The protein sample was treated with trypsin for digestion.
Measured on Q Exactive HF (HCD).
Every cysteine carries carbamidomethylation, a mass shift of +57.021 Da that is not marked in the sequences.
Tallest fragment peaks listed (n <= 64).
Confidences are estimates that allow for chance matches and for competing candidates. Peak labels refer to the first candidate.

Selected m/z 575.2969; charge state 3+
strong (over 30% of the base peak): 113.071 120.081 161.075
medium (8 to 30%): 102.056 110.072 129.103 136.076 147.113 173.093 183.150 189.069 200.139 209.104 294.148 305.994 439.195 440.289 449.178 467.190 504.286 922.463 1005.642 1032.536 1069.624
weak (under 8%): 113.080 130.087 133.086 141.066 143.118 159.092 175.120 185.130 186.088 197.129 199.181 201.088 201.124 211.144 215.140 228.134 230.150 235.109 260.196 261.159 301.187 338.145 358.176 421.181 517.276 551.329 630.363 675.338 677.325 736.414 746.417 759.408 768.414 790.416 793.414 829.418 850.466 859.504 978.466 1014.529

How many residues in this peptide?
The peptide is 15 residues long.

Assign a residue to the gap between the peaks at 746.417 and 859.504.
The step is 113.087; leucine or isoleucine (L/I) has residue mass 113.084 and matches it.

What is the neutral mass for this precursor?
1722.869 Da; that is (m/z − 1.00728) times 3.

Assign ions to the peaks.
{"a2": 161.075, "y4": 504.286, "y1-H2O": 129.103, "immonium H": 110.072, "y2": 294.148, "y4-CH4SO": 440.289, "y9-CH4SO": 1005.642, "y9": 1069.624, "int. EEAH": 467.190, "b2": 189.069, "y1": 147.113, "immonium E": 102.056, "y1-NH3": 130.087, "y13-CH4SO^2+": 736.414, "y2-CH4SO": 230.150, "y13-H2O^2+": 759.408, "y6": 746.417, "b9": 978.466, "y7": 859.504, "y13^2+": 768.414, "int. EAH": 338.145, "y11-H2O^2+": 630.363}

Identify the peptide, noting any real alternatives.
GMEEAHPILLEPIM[Oxidation]K
How sure: 99%

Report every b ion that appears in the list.
b2 and b9.

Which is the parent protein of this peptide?
Elongation factor G (EF-G) (fusA1, Q18CA6), residues 540 to 554.

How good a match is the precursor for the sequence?
The calculated m/z comes out at 575.2968, for an error of +0.2 ppm.